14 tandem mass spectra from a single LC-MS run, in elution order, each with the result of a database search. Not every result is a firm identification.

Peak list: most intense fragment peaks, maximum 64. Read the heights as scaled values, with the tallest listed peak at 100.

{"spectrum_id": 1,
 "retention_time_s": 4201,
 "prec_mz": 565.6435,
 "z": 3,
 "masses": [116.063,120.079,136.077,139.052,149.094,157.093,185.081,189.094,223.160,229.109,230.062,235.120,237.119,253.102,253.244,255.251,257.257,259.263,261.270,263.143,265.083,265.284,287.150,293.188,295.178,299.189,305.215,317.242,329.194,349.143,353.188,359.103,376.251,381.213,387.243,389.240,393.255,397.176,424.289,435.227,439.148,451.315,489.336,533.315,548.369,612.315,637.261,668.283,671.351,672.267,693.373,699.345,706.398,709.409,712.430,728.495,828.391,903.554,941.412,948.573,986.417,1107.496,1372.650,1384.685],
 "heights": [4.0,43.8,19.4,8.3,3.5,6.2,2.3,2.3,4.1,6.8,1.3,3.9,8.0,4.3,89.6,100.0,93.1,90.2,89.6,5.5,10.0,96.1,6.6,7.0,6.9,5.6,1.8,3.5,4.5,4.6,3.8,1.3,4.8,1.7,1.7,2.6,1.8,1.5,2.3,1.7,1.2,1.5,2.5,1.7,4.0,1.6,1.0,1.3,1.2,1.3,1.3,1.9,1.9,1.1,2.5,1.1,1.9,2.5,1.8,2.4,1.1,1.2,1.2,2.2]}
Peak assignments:
ion	m/z
y1	451.315
y2	548.369
b2	612.315
b3	699.345
b4	828.391
a1	424.289
a3	671.351
imm F	120.079
imm Y	136.077
whole tag	305.215
Peptide candidates:
1. (tmtpro)-FC(cam)SEYRPK(tmtpro): 90%
Stretches of unproven order: F1-C2, Y5-R6

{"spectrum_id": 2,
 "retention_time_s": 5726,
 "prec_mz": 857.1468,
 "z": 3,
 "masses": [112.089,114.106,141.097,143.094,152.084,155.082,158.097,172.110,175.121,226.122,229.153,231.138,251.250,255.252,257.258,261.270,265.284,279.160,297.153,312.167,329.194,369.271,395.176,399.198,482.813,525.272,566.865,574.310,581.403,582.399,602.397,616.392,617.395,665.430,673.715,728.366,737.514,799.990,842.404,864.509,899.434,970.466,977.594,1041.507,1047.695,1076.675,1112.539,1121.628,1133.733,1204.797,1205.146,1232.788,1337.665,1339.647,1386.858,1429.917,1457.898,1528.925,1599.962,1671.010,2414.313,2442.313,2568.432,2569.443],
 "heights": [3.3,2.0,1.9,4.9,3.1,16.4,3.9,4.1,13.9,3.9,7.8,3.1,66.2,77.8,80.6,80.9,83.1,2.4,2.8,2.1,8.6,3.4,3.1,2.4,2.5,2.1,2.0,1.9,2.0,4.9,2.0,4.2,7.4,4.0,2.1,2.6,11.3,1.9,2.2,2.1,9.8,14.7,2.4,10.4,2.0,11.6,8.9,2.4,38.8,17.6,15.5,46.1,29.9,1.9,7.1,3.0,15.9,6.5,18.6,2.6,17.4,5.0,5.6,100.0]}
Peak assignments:
ion	m/z
y1	175.121
y3	329.194
y5(2+)	279.160
y8	728.366
y10	842.404
y11	899.434
y12	970.466
y13	1041.507
y14	1112.539
y17	1337.665
b1	737.514
b4	1076.675
b5	1133.733
b6	1232.788
b7(2+)	665.430
b8	1386.858
b9	1457.898
b10	1528.925
b11	1599.962
b12	1671.010
b13(2+)	864.509
y3-17	312.167
a6	1204.797
parent	2569.443
internal PGAA	297.153
Peptide candidates:
1. (tmtpro)-K(tmtpro)PELGVPGAAAAGGGGGGLDGPR: 99%
Stretches of unproven order: P2-L4, L19-D20, G21-P22

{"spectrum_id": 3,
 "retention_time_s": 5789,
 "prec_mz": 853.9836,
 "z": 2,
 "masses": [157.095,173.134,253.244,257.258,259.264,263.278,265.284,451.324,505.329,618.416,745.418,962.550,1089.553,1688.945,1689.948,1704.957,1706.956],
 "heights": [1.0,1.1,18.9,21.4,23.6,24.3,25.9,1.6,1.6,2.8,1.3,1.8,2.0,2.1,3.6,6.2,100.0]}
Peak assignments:
ion	m/z
y1	451.324
y3	745.418
y6	1089.553
b2	505.329
b3	618.416
b6	962.550
parent	1706.956
Peptide candidates:
1. (tmtpro)-TVITNEYMK(tmtpro): 75%
2. anything else: 25%

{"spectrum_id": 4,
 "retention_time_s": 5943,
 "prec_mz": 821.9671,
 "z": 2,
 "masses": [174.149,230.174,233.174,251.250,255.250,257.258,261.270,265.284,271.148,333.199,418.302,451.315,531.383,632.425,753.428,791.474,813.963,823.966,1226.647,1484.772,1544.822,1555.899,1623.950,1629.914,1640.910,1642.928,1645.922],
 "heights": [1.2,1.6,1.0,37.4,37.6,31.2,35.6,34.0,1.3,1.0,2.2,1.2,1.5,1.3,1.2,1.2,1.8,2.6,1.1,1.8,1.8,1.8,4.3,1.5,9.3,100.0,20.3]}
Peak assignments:
ion	m/z
y1	451.315
y4	753.428
b1	418.302
b2	531.383
b3	632.425
parent	1642.928
Peptide candidates:
1. (tmtpro)-IITEEMNGK(tmtpro): 90%
Stretches of unproven order: M6-G8

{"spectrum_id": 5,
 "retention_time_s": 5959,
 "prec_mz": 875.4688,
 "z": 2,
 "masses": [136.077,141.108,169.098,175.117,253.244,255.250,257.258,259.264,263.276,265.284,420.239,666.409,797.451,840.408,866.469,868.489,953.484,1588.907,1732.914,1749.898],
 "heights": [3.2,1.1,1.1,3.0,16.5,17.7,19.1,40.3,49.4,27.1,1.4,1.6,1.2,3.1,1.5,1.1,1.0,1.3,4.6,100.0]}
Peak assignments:
ion	m/z
y3	666.409
y4	797.451
b1	420.239
b4	840.408
b5	953.484
parent-18(2+)	866.469
imm Y	136.077
Peptide candidates:
1. (tmtpro)-DYQELMNTK(tmtpro): 90%
Stretches of unproven order: Y2-E4, N7-K9

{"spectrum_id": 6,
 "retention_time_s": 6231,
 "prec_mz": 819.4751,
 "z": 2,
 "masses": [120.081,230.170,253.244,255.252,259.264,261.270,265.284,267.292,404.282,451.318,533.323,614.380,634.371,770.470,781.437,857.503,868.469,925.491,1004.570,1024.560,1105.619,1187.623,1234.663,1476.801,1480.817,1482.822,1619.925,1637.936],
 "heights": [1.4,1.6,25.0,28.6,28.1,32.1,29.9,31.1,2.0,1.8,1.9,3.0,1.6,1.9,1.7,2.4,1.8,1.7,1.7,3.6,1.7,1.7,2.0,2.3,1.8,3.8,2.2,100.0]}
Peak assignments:
ion	m/z
y1	451.318
y2	614.380
y4	770.470
y5	857.503
y6	1004.570
y7	1105.619
y8	1234.663
b1	404.282
b2	533.323
b3	634.371
b4	781.437
b5	868.469
b6	925.491
b7	1024.560
b8	1187.623
parent	1637.936
imm F	120.081
Peptide candidates:
1. (tmtpro)-VETFSGVYK(tmtpro): 90%
Stretches of unproven order: none

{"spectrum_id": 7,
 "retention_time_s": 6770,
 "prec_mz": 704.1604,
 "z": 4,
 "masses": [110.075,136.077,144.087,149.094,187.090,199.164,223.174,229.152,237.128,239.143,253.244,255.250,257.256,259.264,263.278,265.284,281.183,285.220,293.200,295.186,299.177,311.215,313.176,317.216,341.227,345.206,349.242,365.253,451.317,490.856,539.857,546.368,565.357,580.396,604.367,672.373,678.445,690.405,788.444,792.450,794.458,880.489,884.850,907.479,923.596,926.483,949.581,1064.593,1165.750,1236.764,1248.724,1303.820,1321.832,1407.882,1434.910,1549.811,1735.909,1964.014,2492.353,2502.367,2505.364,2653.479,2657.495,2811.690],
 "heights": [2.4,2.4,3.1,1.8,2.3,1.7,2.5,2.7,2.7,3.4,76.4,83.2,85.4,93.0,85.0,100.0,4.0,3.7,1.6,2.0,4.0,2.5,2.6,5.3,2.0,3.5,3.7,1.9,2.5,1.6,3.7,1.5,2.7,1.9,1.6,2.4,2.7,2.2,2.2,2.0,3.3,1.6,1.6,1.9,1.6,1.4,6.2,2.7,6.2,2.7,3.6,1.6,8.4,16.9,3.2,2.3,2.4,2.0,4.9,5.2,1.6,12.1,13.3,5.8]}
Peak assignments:
ion	m/z
y1	451.317
y2	565.357
y3	678.445
y5	949.581
y6	1064.593
y11	1549.811
y13	1735.909
y15	1964.014
b4(2+)	539.857
b5	1165.750
b7	1321.832
b8	1434.910
b16(3+)	788.444
b7-18	1303.820
Peptide candidates:
1. (tmtpro)-K(tmtpro)ILDSVGIEADDDRLNK(tmtpro): 90%
Stretches of unproven order: K1-I2, L3-D4, E9-D11, D13-R14

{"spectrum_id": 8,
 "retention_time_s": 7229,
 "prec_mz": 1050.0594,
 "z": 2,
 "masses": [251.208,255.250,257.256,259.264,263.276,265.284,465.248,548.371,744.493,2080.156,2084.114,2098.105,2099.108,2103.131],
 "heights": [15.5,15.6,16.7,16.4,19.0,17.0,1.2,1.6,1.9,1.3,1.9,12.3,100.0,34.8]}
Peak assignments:
ion	m/z
b1	465.248
parent	2099.108
Peptide candidates:
1. (tmtpro)-C(cam)LPVC(cam)IDVGTDNK(tmtpro): 60%
2. anything else: 40%

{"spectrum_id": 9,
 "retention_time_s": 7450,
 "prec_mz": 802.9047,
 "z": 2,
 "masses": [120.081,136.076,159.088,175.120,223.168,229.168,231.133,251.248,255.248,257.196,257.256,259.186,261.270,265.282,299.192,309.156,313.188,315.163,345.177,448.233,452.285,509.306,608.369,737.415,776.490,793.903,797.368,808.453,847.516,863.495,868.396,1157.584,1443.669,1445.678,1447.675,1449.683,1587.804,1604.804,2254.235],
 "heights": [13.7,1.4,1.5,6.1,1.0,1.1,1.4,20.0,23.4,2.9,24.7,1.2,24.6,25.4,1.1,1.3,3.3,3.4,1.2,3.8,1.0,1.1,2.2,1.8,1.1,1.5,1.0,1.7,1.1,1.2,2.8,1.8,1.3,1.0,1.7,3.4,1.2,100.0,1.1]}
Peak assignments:
ion	m/z
y1	175.120
y3	448.233
y6	797.368
y7	868.396
b1	452.285
b2	509.306
b3	608.369
b4	737.415
b5	808.453
b8	1157.584
parent-18(2+)	793.903
parent	1604.804
imm F	120.081
Peptide candidates:
1. (tmtpro)-FGVEAFSDC(cam)LR: 90%
Stretches of unproven order: F6-D8, C9-L10

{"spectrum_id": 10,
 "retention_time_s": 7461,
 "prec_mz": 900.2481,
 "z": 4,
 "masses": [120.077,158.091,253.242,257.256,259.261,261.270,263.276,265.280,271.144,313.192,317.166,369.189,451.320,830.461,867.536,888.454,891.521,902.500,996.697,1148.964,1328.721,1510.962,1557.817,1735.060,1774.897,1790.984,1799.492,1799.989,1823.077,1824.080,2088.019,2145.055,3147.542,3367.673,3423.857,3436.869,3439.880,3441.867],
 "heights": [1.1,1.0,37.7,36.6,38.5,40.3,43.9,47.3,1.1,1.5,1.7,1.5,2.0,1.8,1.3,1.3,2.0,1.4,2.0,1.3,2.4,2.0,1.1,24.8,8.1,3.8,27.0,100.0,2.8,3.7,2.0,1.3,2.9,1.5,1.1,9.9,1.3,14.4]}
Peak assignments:
ion	m/z
y1	451.320
y3	996.697
y8	1510.962
y11	1824.080
b6	1328.721
b10	1774.897
b13	2088.019
b14	2145.055
parent(2+)	1799.492
parent(2+)+i	1799.989
Peptide candidates:
1. (tmtpro)-EK(tmtpro)PSYDTETDPSEGLMNVLK(tmtpro)K(tmtpro): 90%
Stretches of unproven order: E1-D6, T7-D10, P11-E13, L15-V18, L19-K20

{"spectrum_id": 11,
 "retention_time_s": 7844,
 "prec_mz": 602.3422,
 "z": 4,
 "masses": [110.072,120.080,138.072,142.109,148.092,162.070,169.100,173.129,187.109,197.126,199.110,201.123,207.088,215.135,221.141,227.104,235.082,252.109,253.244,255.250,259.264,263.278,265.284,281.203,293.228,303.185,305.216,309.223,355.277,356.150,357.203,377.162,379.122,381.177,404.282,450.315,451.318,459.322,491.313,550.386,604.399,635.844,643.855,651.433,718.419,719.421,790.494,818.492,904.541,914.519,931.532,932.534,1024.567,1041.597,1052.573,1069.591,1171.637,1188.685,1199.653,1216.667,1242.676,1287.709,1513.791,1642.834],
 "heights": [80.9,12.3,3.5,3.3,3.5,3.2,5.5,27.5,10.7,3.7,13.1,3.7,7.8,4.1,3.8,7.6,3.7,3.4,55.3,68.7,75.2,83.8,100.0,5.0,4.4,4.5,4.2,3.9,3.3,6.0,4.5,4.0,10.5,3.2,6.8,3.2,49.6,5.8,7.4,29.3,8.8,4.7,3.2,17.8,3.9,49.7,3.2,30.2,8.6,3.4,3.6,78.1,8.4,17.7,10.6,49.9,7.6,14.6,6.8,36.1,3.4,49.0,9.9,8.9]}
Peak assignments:
ion	m/z
y1	451.318
y2	550.386
y3	651.433
b1	404.282
b2	491.313
b3	604.399
b4	719.421
b5	818.492
b6	932.534
b7	1069.591
b8	1216.667
b11	1513.791
b12	1642.834
b6-18	914.519
b7-17	1052.573
b9-17(2+)	635.844
a5	790.494
a6	904.541
a7	1041.597
internal SL-28	173.129
internal SL	201.123
internal PE	227.104
internal NH	252.109
imm H	110.072
imm F	120.080
whole tag	305.216
Peptide candidates:
1. (tmtpro)-VSLDVNHFAPEELTVK(tmtpro): 99%
Stretches of unproven order: A9-E11

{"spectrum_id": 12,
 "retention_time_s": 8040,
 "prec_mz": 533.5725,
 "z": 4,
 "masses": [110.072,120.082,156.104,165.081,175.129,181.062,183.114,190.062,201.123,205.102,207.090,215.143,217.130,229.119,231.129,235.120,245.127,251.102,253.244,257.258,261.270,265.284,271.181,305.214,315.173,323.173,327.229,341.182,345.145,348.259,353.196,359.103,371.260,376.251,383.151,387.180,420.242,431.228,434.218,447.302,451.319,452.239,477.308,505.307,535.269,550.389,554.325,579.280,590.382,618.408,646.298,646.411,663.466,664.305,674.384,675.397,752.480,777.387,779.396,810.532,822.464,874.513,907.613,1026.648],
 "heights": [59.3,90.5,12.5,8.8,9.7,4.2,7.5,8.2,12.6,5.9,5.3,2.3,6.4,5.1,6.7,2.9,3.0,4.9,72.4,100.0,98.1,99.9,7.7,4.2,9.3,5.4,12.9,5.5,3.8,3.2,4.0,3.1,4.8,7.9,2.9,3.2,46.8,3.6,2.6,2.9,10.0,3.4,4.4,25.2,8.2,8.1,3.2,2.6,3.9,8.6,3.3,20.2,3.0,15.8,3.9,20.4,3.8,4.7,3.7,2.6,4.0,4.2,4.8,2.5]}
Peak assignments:
ion	m/z
y1	451.319
y2	550.389
y3	663.466
y4	810.532
b1	420.242
b3	646.411
b5	874.513
a3	618.408
imm H	110.072
imm F	120.082
whole tag	305.214
Peptide candidates:
1. (tmtpro)-DILVEVNHPFIVK(tmtpro): 98%
Stretches of unproven order: V4-E5, V6-P9

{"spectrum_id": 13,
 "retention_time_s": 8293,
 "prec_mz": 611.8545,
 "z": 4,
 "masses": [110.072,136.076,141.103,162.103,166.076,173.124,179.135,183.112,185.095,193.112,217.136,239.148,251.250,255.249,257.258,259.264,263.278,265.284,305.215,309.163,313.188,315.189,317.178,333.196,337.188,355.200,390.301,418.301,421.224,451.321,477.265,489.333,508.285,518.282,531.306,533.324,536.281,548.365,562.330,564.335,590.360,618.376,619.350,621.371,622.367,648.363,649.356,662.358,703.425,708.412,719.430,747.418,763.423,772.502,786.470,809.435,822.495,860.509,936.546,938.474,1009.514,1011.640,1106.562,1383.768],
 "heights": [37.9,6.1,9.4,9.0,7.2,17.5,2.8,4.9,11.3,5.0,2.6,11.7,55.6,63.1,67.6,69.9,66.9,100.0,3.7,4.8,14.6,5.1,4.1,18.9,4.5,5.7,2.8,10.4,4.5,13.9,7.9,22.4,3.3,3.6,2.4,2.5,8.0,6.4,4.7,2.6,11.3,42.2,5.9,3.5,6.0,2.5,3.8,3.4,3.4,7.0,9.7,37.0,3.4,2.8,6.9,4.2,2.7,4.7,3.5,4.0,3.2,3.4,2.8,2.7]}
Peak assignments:
ion	m/z
y1	451.321
y5	822.495
y6	936.546
b1	418.301
b2	489.333
b3	618.376
b4	747.418
b5	860.509
y10-17	1383.768
a1	390.301
a4	719.430
internal PSLTH	536.281
imm H	110.072
whole tag	305.215
Peptide candidates:
1. (tmtpro)-LAEELPSLTHLNLSGNK(tmtpro): 99%
Stretches of unproven order: P6-L11, L13-N16

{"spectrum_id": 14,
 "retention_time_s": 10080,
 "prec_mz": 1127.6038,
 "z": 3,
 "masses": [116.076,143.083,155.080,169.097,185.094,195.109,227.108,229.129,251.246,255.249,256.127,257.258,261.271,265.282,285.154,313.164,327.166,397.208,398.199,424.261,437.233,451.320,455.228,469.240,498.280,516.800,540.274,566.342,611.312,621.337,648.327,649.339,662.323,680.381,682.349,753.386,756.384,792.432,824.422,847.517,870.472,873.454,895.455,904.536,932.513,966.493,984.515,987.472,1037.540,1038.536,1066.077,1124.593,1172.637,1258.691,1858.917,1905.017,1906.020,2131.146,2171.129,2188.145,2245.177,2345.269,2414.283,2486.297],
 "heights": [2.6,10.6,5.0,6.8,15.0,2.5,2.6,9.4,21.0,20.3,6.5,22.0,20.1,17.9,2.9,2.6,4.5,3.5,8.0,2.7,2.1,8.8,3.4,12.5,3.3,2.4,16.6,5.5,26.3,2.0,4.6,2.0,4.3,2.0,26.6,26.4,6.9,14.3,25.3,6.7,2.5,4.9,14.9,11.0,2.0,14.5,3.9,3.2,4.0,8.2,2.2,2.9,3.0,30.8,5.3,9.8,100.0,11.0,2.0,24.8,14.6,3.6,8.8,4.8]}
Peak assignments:
ion	m/z
y1	451.320
y2	566.342
y5	847.517
y5(2+)	424.261
y6	904.536
y7(2+)	516.800
y9	1258.691
y12(2+)	792.432
y15	1906.020
y17	2131.146
y17(2+)	1066.077
y18	2188.145
y19	2245.177
y20(2+)	1172.637
y22	2486.297
b2	185.094
b3	256.127
b4	327.166
b5	398.199
b6	469.240
b7	540.274
b8	611.312
b9	682.349
b10	753.386
b11	824.422
b12	895.455
b13	966.493
b14	1037.540
y9-17(2+)	621.337
y18-17	2171.129
internal GP	155.080
internal PA	169.097
internal AAAA	285.154
internal PALD	397.208
Peptide candidates:
1. (ac)-AAAAAAAAAAAAAAVGGPQPPQPEVPEQGPALDK(tmtpro): 99%
Stretches of unproven order: A1-A2, P18-Q19, P20-Q22, P23-V25, P26-E27, P30-L32

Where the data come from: Sample: Cricetulus griseus. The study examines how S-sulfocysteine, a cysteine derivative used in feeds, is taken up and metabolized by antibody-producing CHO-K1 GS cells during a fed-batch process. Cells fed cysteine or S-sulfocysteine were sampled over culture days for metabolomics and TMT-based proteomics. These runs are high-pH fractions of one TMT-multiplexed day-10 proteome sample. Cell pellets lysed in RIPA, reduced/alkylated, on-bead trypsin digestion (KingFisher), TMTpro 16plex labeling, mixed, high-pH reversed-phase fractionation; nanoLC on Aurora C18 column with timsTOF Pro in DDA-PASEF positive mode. Experimental condition: run type: fraction series; strain: CHO-K1 GS; material: cells; extract: tryptic peptides, high pH reversed-phase fraction; fraction: fraction 3. Proteins were subjected to digestion with trypsin. Run on timsTOF Pro.